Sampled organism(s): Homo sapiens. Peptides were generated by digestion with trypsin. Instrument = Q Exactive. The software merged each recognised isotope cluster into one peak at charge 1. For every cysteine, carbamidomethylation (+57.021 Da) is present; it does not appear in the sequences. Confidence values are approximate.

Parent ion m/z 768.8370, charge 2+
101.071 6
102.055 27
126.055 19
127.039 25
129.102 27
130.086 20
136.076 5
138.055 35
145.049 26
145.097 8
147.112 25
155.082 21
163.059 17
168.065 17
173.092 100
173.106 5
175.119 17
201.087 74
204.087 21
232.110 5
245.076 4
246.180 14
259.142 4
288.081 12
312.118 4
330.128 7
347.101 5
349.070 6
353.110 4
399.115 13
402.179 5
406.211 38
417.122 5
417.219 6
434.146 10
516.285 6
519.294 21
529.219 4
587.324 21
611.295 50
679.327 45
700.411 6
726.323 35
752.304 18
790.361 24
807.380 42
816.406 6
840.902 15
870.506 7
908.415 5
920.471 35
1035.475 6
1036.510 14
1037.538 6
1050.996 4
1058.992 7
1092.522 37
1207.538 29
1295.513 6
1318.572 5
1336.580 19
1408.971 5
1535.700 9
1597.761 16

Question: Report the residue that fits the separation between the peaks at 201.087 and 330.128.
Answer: Here the gap is 129.041, a match for glutamate (E) with its residue mass of 129.043.

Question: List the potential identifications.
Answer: AEEDGDLQCLCVK - very strong

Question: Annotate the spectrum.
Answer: 101.071 (Imm-Q), 102.055 (Imm-E), 129.102 (y1-H2O), 130.086 (y1-NH3), 147.112 (y1), 173.092 (a2), 201.087 (b2), 245.076 (int ED), 246.180 (y2), 288.081 (int DGD), 312.118 (b3-H2O), 330.128 (b3), 402.179 (int LQC), 406.211 (y3), 417.122 (int EDGD), 519.294 (y4), 679.327 (y5), 790.361 (y6-NH3), 807.380 (y6), 920.471 (y7), 1092.522 (y9), 1207.538 (y10), 1318.572 (y11-H2O), 1336.580 (y11)

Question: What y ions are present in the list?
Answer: y1, y2, y3, y4, y5, y6, y7, y9, y10 and y11.

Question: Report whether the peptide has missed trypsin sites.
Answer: None present.